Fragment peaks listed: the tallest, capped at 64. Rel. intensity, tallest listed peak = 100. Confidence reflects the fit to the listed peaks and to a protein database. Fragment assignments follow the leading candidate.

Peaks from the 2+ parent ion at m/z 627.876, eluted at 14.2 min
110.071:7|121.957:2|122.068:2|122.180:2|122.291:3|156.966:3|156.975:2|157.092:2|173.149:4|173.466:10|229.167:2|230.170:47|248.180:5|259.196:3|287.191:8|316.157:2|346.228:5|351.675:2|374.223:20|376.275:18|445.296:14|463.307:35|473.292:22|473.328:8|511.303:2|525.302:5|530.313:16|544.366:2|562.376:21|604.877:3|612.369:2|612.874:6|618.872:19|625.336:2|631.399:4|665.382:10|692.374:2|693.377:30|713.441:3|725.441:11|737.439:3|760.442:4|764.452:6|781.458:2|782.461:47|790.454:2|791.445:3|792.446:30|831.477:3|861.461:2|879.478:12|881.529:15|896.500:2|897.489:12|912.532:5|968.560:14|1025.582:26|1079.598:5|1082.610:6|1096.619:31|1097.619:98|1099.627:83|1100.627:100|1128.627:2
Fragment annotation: y1 +K[+229.1629] (376.275) | y2 +S (463.307) | y3 +V (562.376) | y4 +Y (725.441) | y5 +G (782.461) | y6 +V (881.529) | y7 +S (968.560) | b1 +[+229.1629]-G (287.191) | b2 +S (374.223) | b3 +V (473.292) | b4 +G (530.313) | b5 +Y (693.377) | b6 +V (792.446) | b7 +S (879.478) | y3-H2O (544.366) | y5-H2O (764.452) | b7-H2O (861.461) | a1 (259.196) | a2 (346.228) | a3 (445.296) | a5 (665.382) | parent-H2O²⁺ (618.872) | whole tag (230.170)
Plausible peptides:
1. [+229.1629]-GSVGYVSK[+229.1629] [99%]
Calculated monoisotopic mass: 1253.7385 Da
Explained intensity: 46%
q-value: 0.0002
Protein match: ATP citrate synthase (CTHT_0015950, G0S246)
Location: 200-207
Organism: Chaetomium thermophilum
Neutral mass: 1253.737 Da
Order taken from the database: none

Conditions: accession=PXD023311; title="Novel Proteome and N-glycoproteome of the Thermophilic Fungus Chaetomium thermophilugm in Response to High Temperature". The sample was obtained from Thermochaetoides thermophila. Enzyme: trypsin. Fragment spectra were generated by HCD and measured on Q Exactive Plus.